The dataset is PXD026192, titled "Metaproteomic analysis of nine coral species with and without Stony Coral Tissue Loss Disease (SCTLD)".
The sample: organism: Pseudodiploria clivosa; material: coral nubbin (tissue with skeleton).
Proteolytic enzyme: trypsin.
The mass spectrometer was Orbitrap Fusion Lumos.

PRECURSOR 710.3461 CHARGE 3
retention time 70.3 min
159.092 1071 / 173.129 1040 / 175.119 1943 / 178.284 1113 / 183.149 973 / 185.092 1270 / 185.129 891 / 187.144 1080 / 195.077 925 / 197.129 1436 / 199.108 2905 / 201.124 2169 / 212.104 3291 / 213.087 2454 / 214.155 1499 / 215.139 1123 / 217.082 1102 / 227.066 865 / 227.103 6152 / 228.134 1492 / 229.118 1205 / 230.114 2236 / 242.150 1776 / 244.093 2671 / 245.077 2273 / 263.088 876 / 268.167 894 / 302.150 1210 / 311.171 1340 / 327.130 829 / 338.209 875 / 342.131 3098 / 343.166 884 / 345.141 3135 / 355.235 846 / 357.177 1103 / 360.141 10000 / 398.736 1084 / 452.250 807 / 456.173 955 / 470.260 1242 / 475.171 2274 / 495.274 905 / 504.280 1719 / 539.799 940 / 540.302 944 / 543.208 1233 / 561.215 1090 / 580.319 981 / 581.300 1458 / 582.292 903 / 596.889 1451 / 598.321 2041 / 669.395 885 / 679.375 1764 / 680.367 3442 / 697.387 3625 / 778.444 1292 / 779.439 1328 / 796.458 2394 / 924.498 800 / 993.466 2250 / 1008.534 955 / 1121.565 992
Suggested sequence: QLIDQVVQTALSETQDPED
P(correct): 99%
Mods: none; Chemical formula: C89H145N23O37; Theoretical neutral mass: 2128.0172 Da; Intensity explained: 73%; Measured neutral mass: 2128.016 Da; Termini: one end was not made by the enzyme; Order not shown by the fragments: Q1-L2, Q8-Q15, E18-D19
Fragment annotation:
159.092 1071 (none) / 173.129 1040 (internal-LS-CO) / 175.119 1943 (none) / 178.284 1113 (none) / 183.149 973 (none) / 185.092 1270 (internal-DP-CO) / 185.129 891 (internal-AL) / 187.144 1080 (none) / 195.077 925 (none) / 197.129 1436 (none) / 199.108 2905 (internal-PE-CO) / 201.124 2169 (internal-LS) / 212.104 3291 (internal-QT-H2O) / 213.087 2454 (internal-DP) / 214.155 1499 (a2) / 215.139 1123 (none) / 217.082 1102 (internal-SE) / 227.066 865 (none) / 227.103 6152 (internal-PE) / 228.134 1492 (internal-QV) / 229.118 1205 (internal-ID) / 230.114 2236 (internal-QT) / 242.150 1776 (b2) / 244.093 2671 (internal-DQ) / 245.077 2273 (y2-H2O) / 263.088 876 (y2) / 268.167 894 (none) / 302.150 1210 (none) / 311.171 1340 (none) / 327.130 829 (internal-TQD-H2O) / 338.209 875 (b3-NH3) / 342.131 3098 (y3-H2O) / 343.166 884 (none) / 345.141 3135 (internal-TQD) / 355.235 846 (b3) / 357.177 1103 (internal-IDQ) / 360.141 10000 (y3) / 398.736 1084 (none) / 452.250 807 (b4-H2O) / 456.173 955 (none) / 470.260 1242 (b4) / 475.171 2274 (y4) / 495.274 905 (none) / 504.280 1719 (none) / 539.799 940 (none) / 540.302 944 (none) / 543.208 1233 (none) / 561.215 1090 (none) / 580.319 981 (b5-H2O) / 581.300 1458 (b5-NH3) / 582.292 903 (none) / 596.889 1451 (none) / 598.321 2041 (b5) / 669.395 885 (a6) / 679.375 1764 (b6-H2O) / 680.367 3442 (b6-NH3) / 697.387 3625 (b6) / 778.444 1292 (b7-H2O) / 779.439 1328 (b7-NH3) / 796.458 2394 (b7) / 924.498 800 (none) / 993.466 2250 (none) / 1008.534 955 (b9-NH3) / 1121.565 992 (none)